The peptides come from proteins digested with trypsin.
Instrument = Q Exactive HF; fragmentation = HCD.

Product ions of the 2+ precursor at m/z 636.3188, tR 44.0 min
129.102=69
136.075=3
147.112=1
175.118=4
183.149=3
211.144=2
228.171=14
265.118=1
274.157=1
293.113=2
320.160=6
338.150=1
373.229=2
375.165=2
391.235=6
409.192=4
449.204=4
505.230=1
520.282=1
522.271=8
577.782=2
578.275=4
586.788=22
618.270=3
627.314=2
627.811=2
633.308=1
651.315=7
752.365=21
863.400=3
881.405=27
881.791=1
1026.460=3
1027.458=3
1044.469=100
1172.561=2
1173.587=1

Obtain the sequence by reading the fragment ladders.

With a charge of 2+, the precursor at m/z 636.3188 amounts to 1270.623 Da as a neutral molecule.

Here is the y series, read from the C-terminus and starting from water plus a proton (19.018):
y1 175.118: +156.100 = R
y2 338.150: +163.032 = M(+31.99)
y3 409.192: +71.042 = A
y4 522.271: +113.079 = L/I
y5 651.315: +129.044 = E
y6 752.365: +101.050 = T
y7 881.405: +129.040 = E
y8 1044.469: +163.064 = Y
y9 1172.561: +128.092 = K
Delta (MH+ - last y): 99.07 = V

Reading the b ions from the N-terminus, with a proton (1.007) as the start:
b2 228.171: +227.164 = a gap, perhaps K + V
b3 391.235: +163.064 = Y
b4 520.282: +129.047 = E

The assignment is VKYETELAM(diox)R, and calculation gives its mass as 1270.623 Da. Telling L from I takes more than these masses.

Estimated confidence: fairly confident
Fragment ions: {"136.08": "immonium Y", "175.12": "y1", "211.14": "b2-NH3", "228.17": "b2", "265.12": "YE-CO internal", "293.11": "YE internal", "338.15": "y2", "373.23": "b3-H2O", "391.24": "b3", "409.19": "y3", "520.28": "b4", "522.27": "y4", "577.78": "y9-H2O^2", "578.28": "y9-NH3^2", "586.79": "y9^2", "627.31": "parent-H2O^2", "627.81": "parent-NH3^2", "633.31": "y5-H2O", "651.32": "y5", "752.37": "y6", "863.40": "y7-H2O", "881.41": "y7", "1026.46": "y8-H2O", "1027.46": "y8-NH3", "1044.47": "y8", "1172.56": "y9"}